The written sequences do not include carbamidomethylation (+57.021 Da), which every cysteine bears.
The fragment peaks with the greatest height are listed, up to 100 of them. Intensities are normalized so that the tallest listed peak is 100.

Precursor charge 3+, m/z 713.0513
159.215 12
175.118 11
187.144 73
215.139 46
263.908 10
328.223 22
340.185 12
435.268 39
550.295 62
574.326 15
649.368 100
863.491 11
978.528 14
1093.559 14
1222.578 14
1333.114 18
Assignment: TILLTYPLEDDTIVDLFR
Conf.: 99%
Other possibilities: nothing close
Chemical formula: C99H157N21O31
Cleavages seen: 10 of 17
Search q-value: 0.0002
Source protein: Aminotransferase class V domain-containing protein (BJF96_g5596, A0A2J8DU32)
Position in protein: 146-163
Observed mass: 2136.132 Da
Residues whose order the peaks leave open: T1-I2, L4-L8, T12-I13, L16-F17
Fragment annotation: y1 (175.118) | a2 (187.144) | b2 (215.139) | b3 (328.223) | internal-PLE (340.185) | y3 (435.268) | y4 (550.295) | y5 (649.368) | y7 (863.491) | y8 (978.528) | y9 (1093.559) | y10 (1222.578)

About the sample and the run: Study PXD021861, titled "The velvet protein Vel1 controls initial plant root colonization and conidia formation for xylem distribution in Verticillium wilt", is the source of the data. The material is from Verticillium dahliae JR2. Sample details: strain: JR2; material: mycelium; medium: potato dextrose medium; time: 72 h growth; extract: GFP-Trap affinity pull-down. Digest: trypsin. These spectra were measured on Q Exactive HF. These are deconvoluted peaks, so an ion of higher charge, the precursor included, can appear at its 1+ m/z.